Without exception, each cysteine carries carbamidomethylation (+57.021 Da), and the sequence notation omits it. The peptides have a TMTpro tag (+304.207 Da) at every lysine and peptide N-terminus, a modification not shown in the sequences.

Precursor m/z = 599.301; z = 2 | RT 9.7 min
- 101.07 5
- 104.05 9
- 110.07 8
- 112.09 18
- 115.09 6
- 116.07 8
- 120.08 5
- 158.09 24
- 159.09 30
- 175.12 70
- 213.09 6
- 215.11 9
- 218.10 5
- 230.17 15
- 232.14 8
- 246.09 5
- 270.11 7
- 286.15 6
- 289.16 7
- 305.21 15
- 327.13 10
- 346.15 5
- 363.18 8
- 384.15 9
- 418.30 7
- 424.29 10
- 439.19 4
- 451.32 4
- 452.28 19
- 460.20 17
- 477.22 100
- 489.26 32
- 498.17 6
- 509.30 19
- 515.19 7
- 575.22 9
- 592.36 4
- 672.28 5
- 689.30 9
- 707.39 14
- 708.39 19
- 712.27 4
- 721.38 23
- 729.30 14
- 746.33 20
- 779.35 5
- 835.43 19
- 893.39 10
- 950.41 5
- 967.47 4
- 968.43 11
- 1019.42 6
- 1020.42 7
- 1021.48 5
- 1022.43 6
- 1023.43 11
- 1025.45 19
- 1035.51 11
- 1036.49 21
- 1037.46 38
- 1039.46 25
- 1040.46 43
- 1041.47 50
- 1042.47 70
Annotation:
| m/z | ion |
|---|---|
| 104.05 | imm. M |
| 112.09 | imm. R-NH3 |
| 120.08 | imm. F |
| 158.09 | y1-NH3 |
| 175.12 | y1 |
| 215.11 | y2-NH3 |
| 232.14 | y2 |
| 270.11 | int(GPD) |
| 305.21 | tag ion |
| 327.13 | int(PDN) |
| 346.15 | y3-NH3 |
| 363.18 | y3 |
| 384.15 | int(GPDN) |
| 424.29 | a1 |
| 452.28 | b1 |
| 460.20 | y4-NH3 |
| 477.22 | y4 |
| 509.30 | b2 |
| 515.19 | int(PDNMG) |
| 575.22 | y5-NH3 |
| 672.28 | y6-NH3 |
| 689.30 | y6 |
| 721.38 | b4 |
| 729.30 | y7-NH3 |
| 746.33 | y7 |
| 835.43 | b5 |
Putative peptide: FGPDNMGR
Conf.: 99%
Not ruled out: none
Modified residues: only the fixed ones; Monoisotopic mass: 1196.5933 Da; Matched intensity: 46%; Backbone bonds with an ion: 6 of 7; From protein: A-kinase anchor protein 8 (Akap8, Q9DBR0); Residues: 293-300; Taxon: Mus musculus; Residues the ladder does not order: P3-D4

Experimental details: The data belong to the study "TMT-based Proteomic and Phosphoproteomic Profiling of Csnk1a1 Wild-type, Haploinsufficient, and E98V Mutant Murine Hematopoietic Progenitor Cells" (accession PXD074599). Material from Mus musculus was analysed. The sample: material: hematopoietic progenitor cells; extract: total proteome; mixed genotypes: Csnk1a1 wild type, heterozygous floxed, haploinsufficient, E98V mutant; fraction: 28. Peptides were produced with trypsin as the protease. Instrument and fragmentation method: Orbitrap Exploris 480, HCD.